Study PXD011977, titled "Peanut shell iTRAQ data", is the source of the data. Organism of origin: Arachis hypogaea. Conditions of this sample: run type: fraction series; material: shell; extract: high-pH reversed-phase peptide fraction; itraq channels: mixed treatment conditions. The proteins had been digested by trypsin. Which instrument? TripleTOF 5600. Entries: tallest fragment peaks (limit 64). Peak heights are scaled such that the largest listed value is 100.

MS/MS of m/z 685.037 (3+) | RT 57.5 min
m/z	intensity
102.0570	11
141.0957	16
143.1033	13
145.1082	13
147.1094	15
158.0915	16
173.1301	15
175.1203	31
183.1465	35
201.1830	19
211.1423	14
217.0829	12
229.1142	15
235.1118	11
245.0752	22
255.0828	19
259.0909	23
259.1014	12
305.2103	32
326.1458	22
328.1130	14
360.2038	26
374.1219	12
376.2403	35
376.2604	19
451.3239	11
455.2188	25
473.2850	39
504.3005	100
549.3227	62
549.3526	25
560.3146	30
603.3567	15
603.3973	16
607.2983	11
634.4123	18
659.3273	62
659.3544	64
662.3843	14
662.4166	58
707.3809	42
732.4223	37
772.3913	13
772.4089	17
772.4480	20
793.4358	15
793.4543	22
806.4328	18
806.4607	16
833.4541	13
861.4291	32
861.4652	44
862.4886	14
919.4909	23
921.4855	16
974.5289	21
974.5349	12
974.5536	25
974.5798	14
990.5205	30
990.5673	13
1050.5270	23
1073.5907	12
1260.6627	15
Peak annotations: 175.1203 y(1); 360.2038 y(3); 473.2850 y(4); 560.3146 y(5); 707.3809 y(6); 806.4607 y(7); 921.4855 y(8); 1050.5270 y(9); 1260.6627 y(11); 662.4166 b(3); 793.4543 b(4); 158.0915 y(1)-NH3; 634.4123 a(3); 455.2188 internal PIED; 102.0570 immonium E
Suggested sequence: [iTRAQ8plex]-PFLMPIEDVFSIQGR
Confidence: 99%
Chemical formula: C88[13C]7H149N22[15N]O25S
Cleavages seen: 10 of 14
Observed mass: 2052.089 Da